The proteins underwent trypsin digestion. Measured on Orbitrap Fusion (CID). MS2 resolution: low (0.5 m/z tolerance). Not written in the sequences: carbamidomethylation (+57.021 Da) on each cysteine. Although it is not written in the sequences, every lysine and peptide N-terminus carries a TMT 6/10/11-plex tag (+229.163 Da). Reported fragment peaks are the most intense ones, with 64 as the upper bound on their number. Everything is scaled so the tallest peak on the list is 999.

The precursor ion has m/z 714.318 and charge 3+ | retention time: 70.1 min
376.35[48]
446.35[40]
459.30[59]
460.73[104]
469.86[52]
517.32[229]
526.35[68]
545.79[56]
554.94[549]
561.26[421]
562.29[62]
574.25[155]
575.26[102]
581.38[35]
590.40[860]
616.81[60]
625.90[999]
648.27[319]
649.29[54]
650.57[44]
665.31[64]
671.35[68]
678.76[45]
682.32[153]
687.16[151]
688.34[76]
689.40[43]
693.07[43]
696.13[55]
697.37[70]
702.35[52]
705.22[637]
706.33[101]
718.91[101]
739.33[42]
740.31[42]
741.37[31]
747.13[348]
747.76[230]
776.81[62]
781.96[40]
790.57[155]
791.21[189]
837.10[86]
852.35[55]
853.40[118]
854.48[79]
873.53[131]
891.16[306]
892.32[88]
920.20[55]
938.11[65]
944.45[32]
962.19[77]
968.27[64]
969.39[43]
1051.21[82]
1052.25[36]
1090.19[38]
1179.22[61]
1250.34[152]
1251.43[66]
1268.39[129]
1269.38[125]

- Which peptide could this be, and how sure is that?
  SECCATLGAAWGSPCER
P(correct): 99%

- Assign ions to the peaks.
  517.32 [y(9)++] | 554.94 [b(8)++] | 561.26 [y(4)] | 562.29 [y(4) M+1] | 590.40 [b(9)++] | 625.90 [b(10)++] | 648.27 [y(5)] | 649.29 [y(5) M+1] | 687.16 [y(6)-H2O] | 705.22 [y(6)] | 706.33 [y(6) M+1] | 718.91 [b(11)++] | 747.13 [b(12)++] | 791.21 [b(13)++] | 837.10 [b(5)] | 891.16 [y(7)] | 892.32 [y(7) M+1] | 1051.21 [b(7)] | 1052.25 [b(7) M+1] | 1250.34 [b(10)] | 1251.43 [b(10) M+1]

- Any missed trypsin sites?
  None were missed.

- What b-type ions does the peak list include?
  b5, b7, b8, b9, b10, b11, b12 and b13.